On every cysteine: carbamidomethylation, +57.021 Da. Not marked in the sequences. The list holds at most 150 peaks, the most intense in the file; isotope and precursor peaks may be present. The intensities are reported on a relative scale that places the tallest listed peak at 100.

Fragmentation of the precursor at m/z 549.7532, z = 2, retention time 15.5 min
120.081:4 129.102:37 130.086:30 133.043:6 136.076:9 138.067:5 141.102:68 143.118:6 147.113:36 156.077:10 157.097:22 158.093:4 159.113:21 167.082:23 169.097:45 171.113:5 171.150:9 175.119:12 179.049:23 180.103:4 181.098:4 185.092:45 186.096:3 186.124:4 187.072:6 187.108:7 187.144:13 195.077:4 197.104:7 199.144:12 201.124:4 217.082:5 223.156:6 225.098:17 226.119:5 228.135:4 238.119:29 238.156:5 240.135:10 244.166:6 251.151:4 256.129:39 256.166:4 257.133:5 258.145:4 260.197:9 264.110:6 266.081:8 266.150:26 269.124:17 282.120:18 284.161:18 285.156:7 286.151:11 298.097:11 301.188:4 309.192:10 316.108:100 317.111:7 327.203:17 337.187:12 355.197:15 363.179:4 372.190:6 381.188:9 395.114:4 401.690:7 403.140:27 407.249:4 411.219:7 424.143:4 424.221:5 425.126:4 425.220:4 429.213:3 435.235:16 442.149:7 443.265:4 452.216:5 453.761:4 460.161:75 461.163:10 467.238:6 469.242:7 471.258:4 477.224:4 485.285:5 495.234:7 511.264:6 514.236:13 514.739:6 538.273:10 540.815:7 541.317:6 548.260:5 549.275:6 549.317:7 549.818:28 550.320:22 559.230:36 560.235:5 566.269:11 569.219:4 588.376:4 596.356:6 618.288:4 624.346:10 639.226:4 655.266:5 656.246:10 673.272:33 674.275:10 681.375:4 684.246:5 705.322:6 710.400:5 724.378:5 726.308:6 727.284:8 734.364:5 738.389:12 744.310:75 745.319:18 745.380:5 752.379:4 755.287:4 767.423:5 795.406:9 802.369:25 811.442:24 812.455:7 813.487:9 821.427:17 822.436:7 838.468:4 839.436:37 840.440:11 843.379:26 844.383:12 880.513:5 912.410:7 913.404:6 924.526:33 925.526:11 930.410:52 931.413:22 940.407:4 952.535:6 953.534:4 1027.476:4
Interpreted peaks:
y1	179.05
y2	316.11
y3	403.14
y4	460.16
y5	559.23
y6	673.27
y7	744.31
y8	843.38
y9	930.41
y10^2	514.24
b2	169.10
b3	256.13
b4	355.20
y2-H2O	298.10
y4-H2O	442.15
y6-H2O	655.27
y6-NH3	656.25
y7-NH3	727.28
b3-H2O	238.12
b4-H2O	337.19
b10-NH3^2	452.22
a2	141.10
a3	228.14
a4	327.20
internal VG-CO	129.10
internal VA-CO	143.12
internal VG	157.10
internal SV-CO	159.11
internal PS-H2O	167.08
internal VA	171.11
internal PS	185.09
internal SV	187.11
internal SH-CO	197.10
internal SH	225.10
internal SVA-H2O	240.14
internal SVA	258.15
internal GSH-H2O	264.11
internal PSV-H2O	266.15
internal GSH	282.12
internal PSV	284.16
internal VAN	285.16
internal SVAN	372.19
internal VGSH	381.19
internal PSVAN	469.24
Imm-C(cam)	133.04
internal PS M+1	186.10
b3 M+1	257.13
y2 M+1	317.11
y4 M+1	461.16
y10^2 M+1	514.74
y5 M+1	560.24
y6 M+1	674.28
y7 M+1	745.32
y8 M+1	844.38
y9 M+1	931.41
Plausible peptides:
1) APSVANVGSHC, 99%
Modified residues: only the fixed ones | Formula: C44H71N15O16S | Mass error: -0.5 ppm | Backbone bonds with an ion: 10 of 10 | Protein: Filamin-A (FLNA, P21333) | Position in protein: 2150-2160 | Neutral mass: 1097.492 Da | Residues the ladder does not order: none

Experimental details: Sample organism: Homo sapiens. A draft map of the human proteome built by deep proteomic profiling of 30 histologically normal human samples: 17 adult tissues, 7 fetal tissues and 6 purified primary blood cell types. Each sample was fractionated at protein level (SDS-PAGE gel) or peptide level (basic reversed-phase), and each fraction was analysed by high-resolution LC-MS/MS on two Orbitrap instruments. Precursor fragmentation: HCD.